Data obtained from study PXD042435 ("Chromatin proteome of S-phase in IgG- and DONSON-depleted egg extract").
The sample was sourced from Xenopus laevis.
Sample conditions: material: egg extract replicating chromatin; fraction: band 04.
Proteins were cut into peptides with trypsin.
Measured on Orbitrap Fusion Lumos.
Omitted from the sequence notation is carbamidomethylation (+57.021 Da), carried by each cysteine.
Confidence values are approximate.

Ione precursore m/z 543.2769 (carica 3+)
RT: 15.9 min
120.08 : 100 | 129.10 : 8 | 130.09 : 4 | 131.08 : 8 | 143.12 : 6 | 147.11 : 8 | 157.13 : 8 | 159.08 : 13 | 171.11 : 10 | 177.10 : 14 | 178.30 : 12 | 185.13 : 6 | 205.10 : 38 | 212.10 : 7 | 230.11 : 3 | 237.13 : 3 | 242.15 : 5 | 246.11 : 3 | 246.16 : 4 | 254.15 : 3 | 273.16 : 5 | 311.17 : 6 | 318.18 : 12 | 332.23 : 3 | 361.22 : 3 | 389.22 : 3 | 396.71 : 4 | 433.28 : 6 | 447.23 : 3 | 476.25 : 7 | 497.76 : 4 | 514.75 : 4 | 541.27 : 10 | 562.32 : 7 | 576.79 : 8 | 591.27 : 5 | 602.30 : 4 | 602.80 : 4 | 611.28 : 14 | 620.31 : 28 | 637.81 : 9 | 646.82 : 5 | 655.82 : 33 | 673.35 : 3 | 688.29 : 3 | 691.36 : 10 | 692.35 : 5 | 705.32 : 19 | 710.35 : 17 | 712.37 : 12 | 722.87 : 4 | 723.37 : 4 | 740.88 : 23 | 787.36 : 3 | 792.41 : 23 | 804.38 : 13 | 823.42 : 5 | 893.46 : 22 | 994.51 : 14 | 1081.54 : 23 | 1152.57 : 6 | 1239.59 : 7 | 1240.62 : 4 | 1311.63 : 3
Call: FGLASASTTTEETGKK (almost certain, 99%)
Chemical formula: C69H114N18O27 | Theoretical neutral mass: 1626.8101 Da | Precursor mass error: -0.7 ppm | Explained intensity: 76% | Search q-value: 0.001 | Order not shown by the fragments: G14-K15
Fragment ions: 120.08 (immonium F), 129.10 (y1-H2O), 130.09 (y1-NH3), 131.08 (int. AS-CO), 143.12 (int. GL-CO), 147.11 (y1), 157.13 (int. LA-CO), 159.08 (int. AS), 171.11 (int. GL), 177.10 (a2), 185.13 (int. LA), 205.10 (b2), 212.10 (int. ASA-H2O), 230.11 (int. ASA), 242.15 (int. GLA), 246.11 (int. SAS), 318.18 (b3), 332.23 (y3), 361.22 (a4), 389.22 (b4), 396.71 (y7^2), 433.28 (y4), 447.23 (y8^2), 476.25 (b5), 497.76 (y9^2), 541.27 (y10^2), 562.32 (y5), 576.79 (y11^2), 620.31 (y12^2), 646.82 (y13-H2O^2), 655.82 (y13^2), 673.35 (y6-H2O), 691.36 (y6), 712.37 (y14^2), 740.88 (y15^2), 792.41 (y7), 893.46 (y8), 994.51 (y9), 1081.54 (y10), 1152.57 (y11)